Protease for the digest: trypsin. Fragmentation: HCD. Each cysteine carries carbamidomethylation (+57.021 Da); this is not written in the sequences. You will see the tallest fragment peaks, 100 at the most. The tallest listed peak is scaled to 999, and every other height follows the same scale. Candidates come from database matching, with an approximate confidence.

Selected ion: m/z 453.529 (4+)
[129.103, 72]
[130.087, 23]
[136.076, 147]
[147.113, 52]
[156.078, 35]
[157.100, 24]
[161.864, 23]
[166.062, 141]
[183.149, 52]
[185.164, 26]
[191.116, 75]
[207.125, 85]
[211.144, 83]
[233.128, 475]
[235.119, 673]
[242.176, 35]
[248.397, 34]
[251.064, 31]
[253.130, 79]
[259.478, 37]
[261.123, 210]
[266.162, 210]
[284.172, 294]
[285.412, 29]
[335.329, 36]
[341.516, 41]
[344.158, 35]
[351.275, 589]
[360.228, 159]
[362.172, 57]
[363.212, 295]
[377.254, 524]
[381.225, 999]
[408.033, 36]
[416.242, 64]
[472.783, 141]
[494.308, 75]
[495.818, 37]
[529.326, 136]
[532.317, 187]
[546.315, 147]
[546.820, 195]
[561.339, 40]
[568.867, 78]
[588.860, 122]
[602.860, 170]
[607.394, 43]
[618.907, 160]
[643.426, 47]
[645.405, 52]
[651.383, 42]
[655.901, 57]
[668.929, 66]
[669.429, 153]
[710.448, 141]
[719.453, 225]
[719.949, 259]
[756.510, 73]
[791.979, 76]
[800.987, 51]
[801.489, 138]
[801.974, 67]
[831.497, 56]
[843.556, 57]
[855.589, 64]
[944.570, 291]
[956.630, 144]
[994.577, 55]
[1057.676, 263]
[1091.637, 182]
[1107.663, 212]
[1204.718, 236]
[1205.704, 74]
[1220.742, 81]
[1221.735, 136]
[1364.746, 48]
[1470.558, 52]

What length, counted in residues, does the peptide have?
It contains 15 residues.

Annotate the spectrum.
y1 +K 147.11, y2 +H 284.17, y3 +P 381.23, y3²⁺ 191.12, y4 +L 494.31, y5 +L 607.39, y9²⁺ 568.87, y11²⁺ +TV 668.93, y12²⁺ +T 719.45, y12⁴⁺ 360.23, y13²⁺ +Y 800.99, b2 +IP 211.14, b8²⁺ 472.78, b9²⁺ +L 529.33, b10 +F 1204.72, b10²⁺ 602.86, y1-H2O 129.10, y1-NH3 130.09, y2-H2O 266.16, y3-H2O 363.21, y12-H2O²⁺ 710.45, y13-H2O²⁺ 791.98, a2 183.15, internal-PYT 362.17, imm Y 136.08, y12²⁺ 13C 719.95

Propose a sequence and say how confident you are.
IPYTTVLRLFLLPHK
ID confidence: 99%